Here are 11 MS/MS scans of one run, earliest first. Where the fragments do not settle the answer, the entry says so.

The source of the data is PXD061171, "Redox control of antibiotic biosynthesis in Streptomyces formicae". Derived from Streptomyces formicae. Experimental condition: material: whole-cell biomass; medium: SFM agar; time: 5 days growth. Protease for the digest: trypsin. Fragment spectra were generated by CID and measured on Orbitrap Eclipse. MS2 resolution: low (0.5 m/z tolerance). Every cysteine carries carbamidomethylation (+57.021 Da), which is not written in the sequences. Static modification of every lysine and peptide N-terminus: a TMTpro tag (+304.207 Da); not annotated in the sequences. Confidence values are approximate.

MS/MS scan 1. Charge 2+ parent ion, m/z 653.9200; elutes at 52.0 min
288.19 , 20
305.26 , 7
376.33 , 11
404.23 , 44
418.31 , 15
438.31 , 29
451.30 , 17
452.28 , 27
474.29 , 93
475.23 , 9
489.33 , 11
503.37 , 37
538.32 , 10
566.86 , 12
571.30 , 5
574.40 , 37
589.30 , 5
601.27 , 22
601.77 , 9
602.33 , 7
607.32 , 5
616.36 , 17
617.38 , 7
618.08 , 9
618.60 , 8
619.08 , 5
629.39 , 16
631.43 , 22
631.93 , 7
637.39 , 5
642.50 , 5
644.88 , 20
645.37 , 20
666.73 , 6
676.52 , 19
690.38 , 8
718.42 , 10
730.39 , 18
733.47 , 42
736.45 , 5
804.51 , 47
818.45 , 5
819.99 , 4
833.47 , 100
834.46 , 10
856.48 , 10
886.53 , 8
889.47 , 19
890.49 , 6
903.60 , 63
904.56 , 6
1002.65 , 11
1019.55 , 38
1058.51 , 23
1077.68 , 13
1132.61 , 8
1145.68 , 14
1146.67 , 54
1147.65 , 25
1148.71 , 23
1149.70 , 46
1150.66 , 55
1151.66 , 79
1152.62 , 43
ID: VVAGPQK, probability 95%
Protein: ATP-dependent zinc metalloprotease FtsH (ftsH, A0ABY3WJ13)
Protein positions: 411-417
Ion assignments:
y1	451.30
y3	676.52
y4	733.47
y5	804.51
y6	903.60
y6++	452.28
b1	404.23
b2	503.37
b3	574.40
b4	631.43
b6	856.48
y6-NH3	886.53
a1	376.33
p-H2O++	644.88
y6 iso1	904.56

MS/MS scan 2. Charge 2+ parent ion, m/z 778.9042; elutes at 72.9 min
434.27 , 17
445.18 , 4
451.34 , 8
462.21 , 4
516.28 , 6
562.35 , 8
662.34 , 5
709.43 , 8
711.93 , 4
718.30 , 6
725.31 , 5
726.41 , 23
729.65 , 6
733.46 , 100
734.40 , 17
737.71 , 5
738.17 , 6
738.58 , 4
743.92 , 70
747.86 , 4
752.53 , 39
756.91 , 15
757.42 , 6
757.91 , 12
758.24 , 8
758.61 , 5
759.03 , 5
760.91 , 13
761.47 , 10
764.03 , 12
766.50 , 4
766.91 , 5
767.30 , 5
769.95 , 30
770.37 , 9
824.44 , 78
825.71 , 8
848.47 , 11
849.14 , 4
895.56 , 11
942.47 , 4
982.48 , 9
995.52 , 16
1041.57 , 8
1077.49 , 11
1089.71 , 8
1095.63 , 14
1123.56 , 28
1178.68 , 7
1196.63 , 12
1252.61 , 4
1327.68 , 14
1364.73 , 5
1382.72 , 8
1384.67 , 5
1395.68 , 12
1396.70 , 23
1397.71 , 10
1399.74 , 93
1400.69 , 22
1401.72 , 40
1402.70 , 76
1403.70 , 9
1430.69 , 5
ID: EQFDASITWR, probability 99%
Protein: L-lactate dehydrogenase (KY5_6713, A0A291QJ43)
Protein positions: 207-216
Ion assignments:
y3	462.21
y5	662.34
y6	733.46
y7	848.47
y8	995.52
y9	1123.56
b1	434.27
b2	562.35
b3	709.43
b4	824.44
b5	895.56
b6	982.48
b7	1095.63
b8	1196.63
b9	1382.72
y3-NH3	445.18
b7-H2O	1077.49
b8-H2O	1178.68
b9-H2O	1364.73
p-H2O++	769.95
y6 iso1	734.40

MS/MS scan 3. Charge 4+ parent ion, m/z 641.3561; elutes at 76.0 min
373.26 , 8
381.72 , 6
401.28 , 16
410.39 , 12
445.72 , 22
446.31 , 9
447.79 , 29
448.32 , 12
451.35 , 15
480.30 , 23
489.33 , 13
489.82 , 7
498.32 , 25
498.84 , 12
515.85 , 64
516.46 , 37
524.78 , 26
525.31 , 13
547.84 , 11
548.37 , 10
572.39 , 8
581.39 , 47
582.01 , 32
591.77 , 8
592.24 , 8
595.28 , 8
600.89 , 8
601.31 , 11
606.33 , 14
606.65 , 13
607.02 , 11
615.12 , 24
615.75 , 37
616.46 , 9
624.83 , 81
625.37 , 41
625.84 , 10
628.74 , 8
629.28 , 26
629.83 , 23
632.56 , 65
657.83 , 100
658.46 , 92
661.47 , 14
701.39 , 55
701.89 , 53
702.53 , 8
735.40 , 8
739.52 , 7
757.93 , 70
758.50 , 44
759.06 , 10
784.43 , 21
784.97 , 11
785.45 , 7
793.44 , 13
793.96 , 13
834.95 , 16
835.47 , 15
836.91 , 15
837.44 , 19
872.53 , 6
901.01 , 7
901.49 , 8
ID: VGSLTGASALSGYVTDKDGR, probability 99%
Protein: D-alanyl-D-alanine carboxypeptidase (KY5_3125c, A0A291Q9J2)
Protein positions: 449-468
Ion assignments:
y9++	657.83
y10++	701.39
y11++	757.93
y12++	793.44
y13++	836.91
y15++	901.01
b3	548.37
b4	661.47
b10++	581.39
b11++	624.83
b15++	834.95
b14++ or y12-H2O++	784.43

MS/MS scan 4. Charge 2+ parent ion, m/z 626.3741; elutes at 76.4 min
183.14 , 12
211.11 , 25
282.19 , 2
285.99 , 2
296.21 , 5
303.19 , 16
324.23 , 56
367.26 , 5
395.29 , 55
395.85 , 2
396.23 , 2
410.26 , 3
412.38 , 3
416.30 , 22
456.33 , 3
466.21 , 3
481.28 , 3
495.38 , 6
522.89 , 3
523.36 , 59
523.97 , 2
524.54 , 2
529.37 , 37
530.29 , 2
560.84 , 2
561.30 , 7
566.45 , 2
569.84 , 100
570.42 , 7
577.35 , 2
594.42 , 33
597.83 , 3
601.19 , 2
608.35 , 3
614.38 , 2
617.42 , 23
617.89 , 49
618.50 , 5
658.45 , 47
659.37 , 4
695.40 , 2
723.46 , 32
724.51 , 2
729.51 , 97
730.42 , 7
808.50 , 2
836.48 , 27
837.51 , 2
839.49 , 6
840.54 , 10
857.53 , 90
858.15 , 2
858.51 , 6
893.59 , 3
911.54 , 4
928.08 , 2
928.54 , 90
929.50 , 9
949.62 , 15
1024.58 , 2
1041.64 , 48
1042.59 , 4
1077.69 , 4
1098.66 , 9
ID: FAAEIGALR, probability 95%
Protein: Cysteine desulfurase (KY5_5643, A0A291QG43)
Protein positions: 264-272
Ion assignments:
y4	416.30
y5	529.37
y6	658.45
y7	729.51
b2	523.36
b3	594.42
b4	723.46
b5	836.48
b6	893.59
b8	1077.69
a2	495.38
a3	566.45
p-H2O++	617.42
y5 iso1	530.29
y6 iso1	659.37
b4 iso1	724.51
y7 iso1	730.42
b5 iso1	837.51

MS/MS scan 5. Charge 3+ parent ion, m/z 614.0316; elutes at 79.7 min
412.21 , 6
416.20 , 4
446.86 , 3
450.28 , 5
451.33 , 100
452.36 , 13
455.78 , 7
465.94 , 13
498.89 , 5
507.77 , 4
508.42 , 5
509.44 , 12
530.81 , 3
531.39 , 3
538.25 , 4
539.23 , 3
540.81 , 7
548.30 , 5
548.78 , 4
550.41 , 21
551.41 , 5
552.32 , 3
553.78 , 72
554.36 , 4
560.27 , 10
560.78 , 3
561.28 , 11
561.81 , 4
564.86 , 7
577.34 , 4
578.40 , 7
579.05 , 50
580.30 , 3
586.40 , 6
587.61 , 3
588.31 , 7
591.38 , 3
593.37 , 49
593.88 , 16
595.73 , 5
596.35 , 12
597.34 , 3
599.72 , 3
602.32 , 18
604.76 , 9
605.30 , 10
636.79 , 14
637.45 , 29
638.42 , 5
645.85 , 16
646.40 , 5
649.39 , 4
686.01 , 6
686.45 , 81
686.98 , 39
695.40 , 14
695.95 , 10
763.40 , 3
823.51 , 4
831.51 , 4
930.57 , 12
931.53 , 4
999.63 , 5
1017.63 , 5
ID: ALVDQVSWSVK, probability 99%
Protein: Putative CONSERVED ATP-BINDING PROTEIN ABC TRANSPORTER (KY5_1701c, A0A291Q4U2)
Protein positions: 24-34
Ion assignments:
y1	451.33
y2	550.41
y3	637.45
y4	823.51
y5++	455.78
b5	831.51
b6	930.57
b6++	465.94
b7	1017.63
b7++	509.44
b8++	602.32
b9++	645.85
b10++	695.40
b7-H2O	999.63
b8-H2O++	593.37
b9-H2O++	636.79
b10-H2O++	686.45
y1 iso1	452.36
y2 iso1	551.41
y3 iso1	638.42
b6 iso1	931.53

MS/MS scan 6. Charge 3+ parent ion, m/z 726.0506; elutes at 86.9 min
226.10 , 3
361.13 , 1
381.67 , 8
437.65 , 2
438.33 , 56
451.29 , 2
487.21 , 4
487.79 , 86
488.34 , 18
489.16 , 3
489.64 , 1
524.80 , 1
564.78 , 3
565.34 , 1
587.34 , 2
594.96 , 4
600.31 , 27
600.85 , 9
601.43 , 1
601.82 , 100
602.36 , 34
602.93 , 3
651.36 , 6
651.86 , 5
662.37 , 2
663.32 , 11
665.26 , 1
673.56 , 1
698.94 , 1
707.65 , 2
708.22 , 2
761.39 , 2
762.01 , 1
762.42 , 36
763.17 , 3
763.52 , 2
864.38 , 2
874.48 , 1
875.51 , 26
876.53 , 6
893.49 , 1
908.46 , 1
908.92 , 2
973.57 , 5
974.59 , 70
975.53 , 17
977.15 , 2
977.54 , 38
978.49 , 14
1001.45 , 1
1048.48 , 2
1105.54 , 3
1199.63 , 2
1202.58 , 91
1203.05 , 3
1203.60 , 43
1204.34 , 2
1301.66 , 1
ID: DDAGVLVPGAPADYAVWR, probability 90%
Protein: Exoenzymes regulatory protein AepA in lipid-linked oligosaccharide synthesis cluster (KY5_1166c, A0A291Q3Y6)
Protein positions: 481-498
Ion assignments:
y8	977.54
y10	1105.54
y11	1202.58
y11++	601.82
y12	1301.66
y12++	651.36
y13++	708.22
b4	663.32
b5	762.42
b6	875.51
b6++	438.33
b7	974.59
b7++	487.79
b9++	564.78
b10++	600.31
b6 iso1	876.53
b7 iso1	975.53
y8 iso1	978.49

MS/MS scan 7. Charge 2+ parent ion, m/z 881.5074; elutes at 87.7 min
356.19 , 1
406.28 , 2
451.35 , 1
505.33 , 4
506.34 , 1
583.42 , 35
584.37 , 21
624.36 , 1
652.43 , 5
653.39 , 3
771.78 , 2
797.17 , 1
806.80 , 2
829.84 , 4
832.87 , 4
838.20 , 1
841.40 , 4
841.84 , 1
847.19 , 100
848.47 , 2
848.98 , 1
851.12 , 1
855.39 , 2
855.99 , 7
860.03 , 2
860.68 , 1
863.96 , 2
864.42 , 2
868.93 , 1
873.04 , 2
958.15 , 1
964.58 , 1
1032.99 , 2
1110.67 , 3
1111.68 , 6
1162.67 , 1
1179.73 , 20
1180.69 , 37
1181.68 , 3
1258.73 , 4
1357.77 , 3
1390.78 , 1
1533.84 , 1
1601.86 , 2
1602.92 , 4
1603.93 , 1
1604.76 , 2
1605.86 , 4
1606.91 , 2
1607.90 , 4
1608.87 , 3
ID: TVFPTLTDPLPTR, probability 90%
Protein: Beta-carotene ketolase (KY5_7666, A0A291QMH0)
Protein positions: 141-153
Ion assignments:
y5	583.42
y10	1110.67
b2	505.33
b3	652.43
b8	1179.73
b9-H2O	1258.73
b2 iso1	506.34
b3 iso1	653.39

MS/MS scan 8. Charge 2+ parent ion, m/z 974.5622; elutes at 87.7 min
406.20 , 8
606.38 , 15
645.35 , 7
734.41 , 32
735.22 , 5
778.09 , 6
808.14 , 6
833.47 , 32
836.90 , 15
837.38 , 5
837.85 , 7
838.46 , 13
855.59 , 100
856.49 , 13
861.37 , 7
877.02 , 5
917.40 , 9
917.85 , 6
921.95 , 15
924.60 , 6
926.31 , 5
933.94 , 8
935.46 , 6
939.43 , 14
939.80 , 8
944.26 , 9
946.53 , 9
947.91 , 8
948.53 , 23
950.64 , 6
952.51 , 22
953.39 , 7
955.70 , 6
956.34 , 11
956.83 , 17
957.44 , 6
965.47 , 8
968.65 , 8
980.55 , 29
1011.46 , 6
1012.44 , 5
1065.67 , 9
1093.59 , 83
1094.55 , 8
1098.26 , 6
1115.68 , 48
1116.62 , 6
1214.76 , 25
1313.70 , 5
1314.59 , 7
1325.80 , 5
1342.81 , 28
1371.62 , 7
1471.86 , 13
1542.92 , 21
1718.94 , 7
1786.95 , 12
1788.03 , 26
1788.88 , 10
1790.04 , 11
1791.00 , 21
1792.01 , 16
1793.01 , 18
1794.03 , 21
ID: TAEQVFIPLTVGGGVR, probability 99%
Protein: Imidazole glycerol phosphate synthase subunit HisF (hisF, A0ABY3WPF8)
Protein positions: 70-85
Ion assignments:
y7	645.35
y9	855.59
y10	968.65
y11	1115.68
y12	1214.76
y13	1342.81
y14	1471.86
y15	1542.92
b1	406.20
b3	606.38
b4	734.41
b5	833.47
b6	980.55
b7	1093.59
y9-H2O	837.38
y9-NH3	838.46
y10-H2O	950.64
y13-NH3	1325.80
a6	952.51
a7	1065.67
b4 iso1	735.22
y9 iso1	856.49
b7 iso1	1094.55
y11 iso1	1116.62

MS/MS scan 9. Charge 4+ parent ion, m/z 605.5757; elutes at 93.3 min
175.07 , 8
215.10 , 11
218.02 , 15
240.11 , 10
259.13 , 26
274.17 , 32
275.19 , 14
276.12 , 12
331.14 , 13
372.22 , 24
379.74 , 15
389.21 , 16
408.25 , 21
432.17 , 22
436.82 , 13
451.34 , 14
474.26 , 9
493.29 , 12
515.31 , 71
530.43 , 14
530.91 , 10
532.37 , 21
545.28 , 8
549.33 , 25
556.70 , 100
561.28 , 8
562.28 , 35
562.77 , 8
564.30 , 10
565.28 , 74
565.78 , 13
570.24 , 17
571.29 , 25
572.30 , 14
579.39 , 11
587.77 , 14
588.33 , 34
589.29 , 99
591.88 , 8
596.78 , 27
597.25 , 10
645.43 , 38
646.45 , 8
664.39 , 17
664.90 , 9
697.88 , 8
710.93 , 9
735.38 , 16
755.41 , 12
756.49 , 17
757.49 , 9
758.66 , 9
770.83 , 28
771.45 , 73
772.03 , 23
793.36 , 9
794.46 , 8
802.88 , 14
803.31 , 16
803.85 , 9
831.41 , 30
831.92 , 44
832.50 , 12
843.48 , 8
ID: IVAGLGGIDNIEEVEGCITR, probability 75%; or IVAGLGGLDNIEEVEGCITR, probability 15%
Ion assignments for the leading candidate:
y1	175.07
y3	389.21
y4	549.33
y6	735.38
y14++	802.88
y15++	831.41
b3	588.33
b4	645.43
b5	758.66
b11++	664.39
b13++	793.36
y3-NH3	372.22
b4 iso1	646.45

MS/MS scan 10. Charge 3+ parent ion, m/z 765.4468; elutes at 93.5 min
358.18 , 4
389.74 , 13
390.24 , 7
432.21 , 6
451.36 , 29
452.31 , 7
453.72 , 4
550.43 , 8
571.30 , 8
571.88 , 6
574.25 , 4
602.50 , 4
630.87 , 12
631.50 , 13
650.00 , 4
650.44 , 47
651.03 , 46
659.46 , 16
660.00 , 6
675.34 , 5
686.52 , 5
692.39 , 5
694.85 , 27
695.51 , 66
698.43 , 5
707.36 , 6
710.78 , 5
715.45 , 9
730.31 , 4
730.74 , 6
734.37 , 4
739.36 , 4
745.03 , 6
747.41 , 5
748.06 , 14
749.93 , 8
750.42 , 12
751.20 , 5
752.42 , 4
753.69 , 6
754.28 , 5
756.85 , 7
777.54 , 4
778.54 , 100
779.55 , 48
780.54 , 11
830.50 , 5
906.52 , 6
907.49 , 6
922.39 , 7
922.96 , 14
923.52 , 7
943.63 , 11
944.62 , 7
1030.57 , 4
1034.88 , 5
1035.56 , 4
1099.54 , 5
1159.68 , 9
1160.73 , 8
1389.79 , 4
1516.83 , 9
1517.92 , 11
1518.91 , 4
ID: LAIIDLSETGAQPMVK, probability 99%
Protein: asparagine synthase (glutamine-hydrolyzing) (KY5_0162c, A0A291Q0G2)
Protein positions: 51-66
Ion assignments:
y1	451.36
y2	550.43
y4	778.54
y4++	389.74
y5	906.52
b3	602.50
b4	715.45
b5	830.50
b6	943.63
b7	1030.57
b8	1159.68
b9++	630.87
b10++	659.46
b11++	694.85
b12	1516.83
b15++	922.96
b10-H2O++	650.44
b12-H2O++	749.93
y1 iso1	452.31
y4 iso1	779.55
b6 iso1	944.62
b8 iso1	1160.73
b12 iso1	1517.92

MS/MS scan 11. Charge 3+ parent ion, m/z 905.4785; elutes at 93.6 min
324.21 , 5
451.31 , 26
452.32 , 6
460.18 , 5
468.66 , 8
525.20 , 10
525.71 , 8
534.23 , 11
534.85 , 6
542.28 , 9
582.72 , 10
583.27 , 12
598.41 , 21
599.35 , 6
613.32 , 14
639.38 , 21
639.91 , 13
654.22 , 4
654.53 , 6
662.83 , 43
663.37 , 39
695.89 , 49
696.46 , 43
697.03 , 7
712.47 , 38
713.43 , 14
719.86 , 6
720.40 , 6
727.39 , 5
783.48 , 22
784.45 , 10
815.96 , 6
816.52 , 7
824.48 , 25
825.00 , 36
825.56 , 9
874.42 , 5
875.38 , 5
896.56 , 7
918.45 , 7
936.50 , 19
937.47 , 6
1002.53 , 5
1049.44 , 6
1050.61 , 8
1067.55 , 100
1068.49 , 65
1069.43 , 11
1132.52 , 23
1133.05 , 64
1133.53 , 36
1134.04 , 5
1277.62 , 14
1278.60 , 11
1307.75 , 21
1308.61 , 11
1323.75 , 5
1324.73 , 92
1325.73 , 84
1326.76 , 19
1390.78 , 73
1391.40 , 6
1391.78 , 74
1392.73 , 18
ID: SDNVDTMPLIPDSELANFK, probability 99%
Protein: Dipeptide-binding ABC transporter, periplasmic substrate-binding component (KY5_5211, A0A291QEU3)
Protein positions: 264-282
Ion assignments:
y1	451.31
y2	598.41
y3	712.47
y4	783.48
y5	896.56
y9	1324.73
y9++	662.83
y12++	824.48
b4	720.40
b6	936.50
b7	1067.55
b7++	534.23
b9	1277.62
b9++	639.38
b10	1390.78
b10++	695.89
b18++	1133.05
y9-NH3	1307.75
b6-H2O	918.45
b7-H2O	1049.44
y1 iso1	452.32
y2 iso1	599.35
y3 iso1	713.43
y4 iso1	784.45
b6 iso1	937.47
b7 iso1	1068.49
b9 iso1	1278.60
y9-NH3 iso1	1308.61
y9 iso1	1325.73